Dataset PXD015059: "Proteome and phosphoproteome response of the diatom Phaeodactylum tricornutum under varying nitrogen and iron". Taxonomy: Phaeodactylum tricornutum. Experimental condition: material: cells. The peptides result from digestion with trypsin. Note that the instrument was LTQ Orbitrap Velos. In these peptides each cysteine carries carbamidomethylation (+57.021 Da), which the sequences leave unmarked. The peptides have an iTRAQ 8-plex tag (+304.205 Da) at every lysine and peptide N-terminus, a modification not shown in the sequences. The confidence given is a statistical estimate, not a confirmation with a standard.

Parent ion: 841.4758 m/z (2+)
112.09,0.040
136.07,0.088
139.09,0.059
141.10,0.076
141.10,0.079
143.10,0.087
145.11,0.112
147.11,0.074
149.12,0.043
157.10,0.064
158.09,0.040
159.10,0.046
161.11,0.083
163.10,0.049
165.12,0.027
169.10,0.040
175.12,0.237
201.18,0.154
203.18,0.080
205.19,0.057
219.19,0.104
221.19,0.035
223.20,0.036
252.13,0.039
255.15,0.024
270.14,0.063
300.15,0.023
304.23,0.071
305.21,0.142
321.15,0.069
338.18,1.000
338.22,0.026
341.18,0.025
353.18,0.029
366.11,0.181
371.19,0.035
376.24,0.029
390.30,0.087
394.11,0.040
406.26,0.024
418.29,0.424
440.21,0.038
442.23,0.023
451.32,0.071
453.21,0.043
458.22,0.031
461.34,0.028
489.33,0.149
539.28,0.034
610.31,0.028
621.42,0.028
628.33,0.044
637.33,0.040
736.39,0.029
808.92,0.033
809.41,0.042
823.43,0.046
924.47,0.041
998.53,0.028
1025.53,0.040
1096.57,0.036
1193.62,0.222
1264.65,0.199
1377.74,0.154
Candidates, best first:
- IAPATTSVAIDYR - 0.99
Modifications: only the fixed ones | Chemical formula: C68[13C]7H124N19[15N]O23 | Monoisotopic mass: 1680.9353 Da | Precursor mass error: +1.0 ppm | Source protein: Peptidase M1 leukotriene A4 hydrolase/aminopeptidase C-terminal domain-containing protein (PHATRDRAFT_13602, B7G2U0) | Protein positions: 95-107 | Species: Phaeodactylum tricornutum | Measured neutral mass: 1680.937 Da | Order not fixed by the main ion series: A9-I10
Identified fragments: 338.18 y2, 418.29 b1, 175.12 y1, 1193.62 y11, 1264.65 y12, 489.33 b2, 305.21 intact tag, 136.07 Y immonium, 390.30 a1, 141.10 internal AP-CO, 321.15 y2-NH3, 270.14 internal PAT, 823.43 y7, 453.21 y3, 924.47 y8, 158.09 y1-NH3, 112.09 R-NH3 immonium, 637.33 y5, 1025.53 y9, 169.10 internal AP, 252.13 internal PAT-H2O, 1096.57 y10, 371.19 internal PATT, 458.22 internal PATTS, 736.39 y6, 461.34 a2, 341.18 internal APAT, 300.15 internal AID